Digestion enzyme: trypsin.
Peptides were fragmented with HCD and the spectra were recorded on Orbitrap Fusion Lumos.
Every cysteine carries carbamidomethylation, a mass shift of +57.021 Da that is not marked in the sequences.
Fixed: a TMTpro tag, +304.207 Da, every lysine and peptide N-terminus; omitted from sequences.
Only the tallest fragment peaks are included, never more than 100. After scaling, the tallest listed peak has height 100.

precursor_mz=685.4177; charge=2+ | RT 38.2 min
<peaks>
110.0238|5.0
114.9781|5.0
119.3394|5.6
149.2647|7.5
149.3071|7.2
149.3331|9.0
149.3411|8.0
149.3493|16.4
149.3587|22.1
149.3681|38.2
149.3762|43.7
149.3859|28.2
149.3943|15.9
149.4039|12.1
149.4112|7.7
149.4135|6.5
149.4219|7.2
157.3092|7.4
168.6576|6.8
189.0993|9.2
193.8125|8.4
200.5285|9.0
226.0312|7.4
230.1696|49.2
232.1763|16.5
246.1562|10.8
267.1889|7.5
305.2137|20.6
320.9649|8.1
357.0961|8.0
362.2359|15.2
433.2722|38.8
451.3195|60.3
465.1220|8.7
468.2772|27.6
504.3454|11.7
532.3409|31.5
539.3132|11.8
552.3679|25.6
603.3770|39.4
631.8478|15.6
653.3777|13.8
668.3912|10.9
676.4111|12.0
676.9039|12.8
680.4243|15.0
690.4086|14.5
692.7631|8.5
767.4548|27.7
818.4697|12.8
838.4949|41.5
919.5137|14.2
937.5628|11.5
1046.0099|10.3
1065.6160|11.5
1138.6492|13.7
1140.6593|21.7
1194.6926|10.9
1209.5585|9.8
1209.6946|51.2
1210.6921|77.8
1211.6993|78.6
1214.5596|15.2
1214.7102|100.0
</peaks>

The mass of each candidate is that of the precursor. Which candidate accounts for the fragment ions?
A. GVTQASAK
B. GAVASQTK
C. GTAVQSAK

B, namely GAVASQTK.

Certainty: 99%
What each peak is:
451.32	y1
838.49	y5
603.38	b4
433.27	b2
532.34	b3
767.45	y4
552.37	y2
305.21	cleaved tag
362.24	b1
680.42	y3
690.41	b5
919.51	b7
818.47	b6
676.90	prec-NH3++
676.41	prec-H2O++
504.35	a3
937.56	y6